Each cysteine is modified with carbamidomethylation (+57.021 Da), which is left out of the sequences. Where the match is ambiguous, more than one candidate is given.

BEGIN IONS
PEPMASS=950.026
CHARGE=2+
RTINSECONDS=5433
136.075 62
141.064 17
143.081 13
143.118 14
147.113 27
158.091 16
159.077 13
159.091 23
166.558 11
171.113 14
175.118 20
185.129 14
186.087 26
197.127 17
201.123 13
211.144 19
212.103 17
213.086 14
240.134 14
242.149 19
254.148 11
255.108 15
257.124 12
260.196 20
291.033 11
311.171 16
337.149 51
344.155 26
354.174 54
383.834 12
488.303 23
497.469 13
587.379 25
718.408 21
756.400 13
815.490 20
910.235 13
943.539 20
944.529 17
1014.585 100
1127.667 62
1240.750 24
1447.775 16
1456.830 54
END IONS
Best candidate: GGAASVSELLAQDLVEVLK
Match probability: 99%
PTMs: none; Chemical formula: C83H143N21O29; Matched intensity: 49%; Bond coverage: 13 of 18; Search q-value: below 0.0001; Precursor neutral mass: 1898.037 Da; Residues the ladder does not order: G1-A3, S7-E8, D13-L14, E16-V17
Ion assignments: 147.113 y1 +K | 260.196 y2 +L | 488.303 y4 +EV | 587.379 y5 +V | 815.490 y7 +DL | 943.539 y8 +Q | 1014.585 y9 +A | 1127.667 y10 +L | 1240.750 y11 +L | 1456.830 y13 +SE | 186.087 b3 +GGA | 257.124 b4 +A | 344.155 b5 +S | 158.091 a3 | 141.064 AS-H2O internal | 143.081 AA internal | 159.077 AS internal | 185.129 LA internal

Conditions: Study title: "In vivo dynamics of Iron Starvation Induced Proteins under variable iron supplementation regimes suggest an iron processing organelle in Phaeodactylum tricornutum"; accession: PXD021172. The sample under study is from Phaeodactylum tricornutum. Recorded for this sample: material: cells. Cleaved with trypsin. Instrument = Q Exactive Plus.